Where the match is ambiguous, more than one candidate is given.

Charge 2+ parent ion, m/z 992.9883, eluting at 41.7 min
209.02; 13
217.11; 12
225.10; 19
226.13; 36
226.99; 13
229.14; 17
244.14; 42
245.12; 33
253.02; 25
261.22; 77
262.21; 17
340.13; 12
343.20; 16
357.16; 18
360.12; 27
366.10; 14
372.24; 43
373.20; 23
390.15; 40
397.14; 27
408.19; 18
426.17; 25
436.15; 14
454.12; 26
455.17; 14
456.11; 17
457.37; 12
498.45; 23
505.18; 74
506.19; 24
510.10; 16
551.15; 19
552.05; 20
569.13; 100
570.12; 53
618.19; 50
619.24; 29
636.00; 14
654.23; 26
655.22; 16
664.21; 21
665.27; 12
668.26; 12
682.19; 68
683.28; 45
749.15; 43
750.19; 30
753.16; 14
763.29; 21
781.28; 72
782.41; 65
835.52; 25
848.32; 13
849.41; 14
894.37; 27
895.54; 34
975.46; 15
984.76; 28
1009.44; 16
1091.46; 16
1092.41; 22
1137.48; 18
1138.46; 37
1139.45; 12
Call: ATGSHDLVLNEVMLDENK (prob. 99%)
PTMs: none | Calculated monoisotopic mass: 1983.9572 Da | Precursor mass error: +2.5 ppm | Share of listed intensity explained: 43% | Cleavages seen: 11 of 17 | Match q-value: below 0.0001 | Protein match: Putative acyl-CoA dehydrogenase YdbM (ydbM, P96608) | Organism: Bacillus subtilis | Precursor neutral mass: 1983.962 Da
Fragment ions: 261.22 = y2 | 390.15 = y3 | 426.17 = a5 | 436.15 = b5-H2O | 454.12 = b5 | 505.18 = y4 | 506.19 = y4 13C | 551.15 = b6-H2O | 569.13 = b6 | 618.19 = y5 | 654.23 = a7 | 664.21 = b7-H2O | 682.19 = b7 | 749.15 = y6 | 763.29 = b8-H2O | 781.28 = b8 | 848.32 = y7 | 894.37 = b9 | 1091.46 = y9 | 1137.48 = b11

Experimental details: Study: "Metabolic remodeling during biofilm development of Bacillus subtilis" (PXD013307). Sample origin: Bacillus subtilis subsp. subtilis NCIB 3610 = ATCC 6051 = DSM 10. Sample conditions: strain: NCIB 3610; material: pellicle biofilm cells; time: 32 h. Digestion: trypsin. The method of fragmentation was HCD. The fragment scans are low resolution (about ±0.5 m/z).